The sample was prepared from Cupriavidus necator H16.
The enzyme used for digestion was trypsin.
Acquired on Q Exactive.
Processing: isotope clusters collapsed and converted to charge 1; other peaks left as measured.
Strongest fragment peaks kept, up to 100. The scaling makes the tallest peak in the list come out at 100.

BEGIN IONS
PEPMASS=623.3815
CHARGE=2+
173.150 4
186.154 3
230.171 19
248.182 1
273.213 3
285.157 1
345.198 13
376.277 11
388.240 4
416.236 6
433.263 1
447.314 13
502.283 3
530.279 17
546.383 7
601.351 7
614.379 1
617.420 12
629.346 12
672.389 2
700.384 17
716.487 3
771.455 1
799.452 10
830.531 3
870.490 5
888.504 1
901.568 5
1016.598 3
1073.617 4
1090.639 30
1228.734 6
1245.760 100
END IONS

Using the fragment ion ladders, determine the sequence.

The neutral mass calculated from the precursor m/z 623.3815 and charge 2+ is 1244.748 Da.

y series, read from the C-terminus, beginning at water plus a proton (19.018):
y1 376.277: +357.259 = K(+229.16)
y2 447.314: +71.037 = A
y3 546.383: +99.069 = V
y4 617.420: +71.037 = A
y5 716.487: +99.067 = V
y6 830.531: +114.044 = N
y7 901.568: +71.037 = A
MH+ minus the last y ion: 344.19 = D with the terminal +229.16

b-ion series, N-terminus onward, starting at 1.007 (a proton):
b1 345.198: +344.191 = D with the terminal +229.16
b2 416.236: +71.038 = A
b3 530.279: +114.043 = N
b4 629.346: +99.067 = V
b5 700.384: +71.038 = A
b6 799.452: +99.068 = V
b7 870.490: +71.038 = A
MH+ less water exceeds the last b ion by 357.26, corresponding to K(+229.16)

The peptide comes out as [TMT6plex]-DANVAVAK[TMT6plex], calculated mass 1244.749 Da.

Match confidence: firm
Ion assignments: {"230.171": "tag ion", "285.157": "int ANV", "345.198": "b1+", "376.277": "y1+", "388.240": "a2+", "416.236": "b2+", "447.314": "y2+", "502.283": "a3+", "530.279": "b3+", "546.383": "y3+", "601.351": "a4+", "614.379": "parent-H2O++", "617.420": "y4+", "629.346": "b4+", "672.389": "a5+", "700.384": "b5+", "716.487": "y5+", "771.455": "a6+", "799.452": "b6+", "830.531": "y6+", "870.490": "b7+", "901.568": "y7+", "1245.760": "parent+"}